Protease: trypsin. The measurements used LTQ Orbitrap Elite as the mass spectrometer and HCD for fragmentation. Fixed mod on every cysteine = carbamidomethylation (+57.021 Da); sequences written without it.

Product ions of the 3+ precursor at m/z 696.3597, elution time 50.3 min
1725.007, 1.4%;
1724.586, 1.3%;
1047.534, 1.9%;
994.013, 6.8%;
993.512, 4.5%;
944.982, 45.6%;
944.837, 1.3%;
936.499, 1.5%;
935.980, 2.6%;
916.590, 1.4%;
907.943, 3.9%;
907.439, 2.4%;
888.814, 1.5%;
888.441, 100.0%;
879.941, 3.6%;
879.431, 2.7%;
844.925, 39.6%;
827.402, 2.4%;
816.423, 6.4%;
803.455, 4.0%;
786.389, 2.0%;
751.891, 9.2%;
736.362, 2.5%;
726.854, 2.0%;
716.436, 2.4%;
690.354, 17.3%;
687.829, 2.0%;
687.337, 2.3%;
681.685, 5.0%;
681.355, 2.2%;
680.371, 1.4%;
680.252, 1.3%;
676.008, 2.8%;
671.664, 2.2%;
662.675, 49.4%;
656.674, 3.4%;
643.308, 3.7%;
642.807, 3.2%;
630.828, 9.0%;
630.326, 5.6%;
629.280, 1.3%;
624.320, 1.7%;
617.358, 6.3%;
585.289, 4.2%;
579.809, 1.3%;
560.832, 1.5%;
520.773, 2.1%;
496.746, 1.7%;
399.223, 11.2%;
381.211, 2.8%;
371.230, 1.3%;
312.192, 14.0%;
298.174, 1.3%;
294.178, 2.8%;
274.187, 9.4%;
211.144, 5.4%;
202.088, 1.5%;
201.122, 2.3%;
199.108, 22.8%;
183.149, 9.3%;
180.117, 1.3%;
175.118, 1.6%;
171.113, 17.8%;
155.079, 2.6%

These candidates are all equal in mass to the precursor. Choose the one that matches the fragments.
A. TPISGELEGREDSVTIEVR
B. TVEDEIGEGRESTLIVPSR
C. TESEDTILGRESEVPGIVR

A, TPISGELEGREDSVTIEVR.

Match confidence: 99%
Annotation:
171.11,a2+
175.12,y1+
183.15,internal PI-CO
199.11,b2+
201.12,internal IS
211.14,internal PI
274.19,y2+
294.18,b3-H2O+
298.17,internal PIS
312.19,b3+
371.23,a4+
381.21,b4-H2O+
399.22,b4+
520.77,b10++
585.29,b6+
617.36,y5+
630.33,y17+++
630.83,y11++
642.81,b12++
643.31,b12++ M+1
662.68,y18+++
680.37,b7-H2O+
690.35,precursor-H2O+++
716.44,y6+
726.85,b14-H2O++
751.89,y13++
786.39,b15++
803.46,y7+
816.42,y14++
827.40,b8+
844.93,y15++
879.43,y16-H2O++
879.94,y16-NH3++
888.44,y16++
907.44,b17++
907.94,b17++ M+1
935.98,y17-H2O++
944.98,y17++
993.51,y18++
994.01,y18++ M+1
1047.53,y9+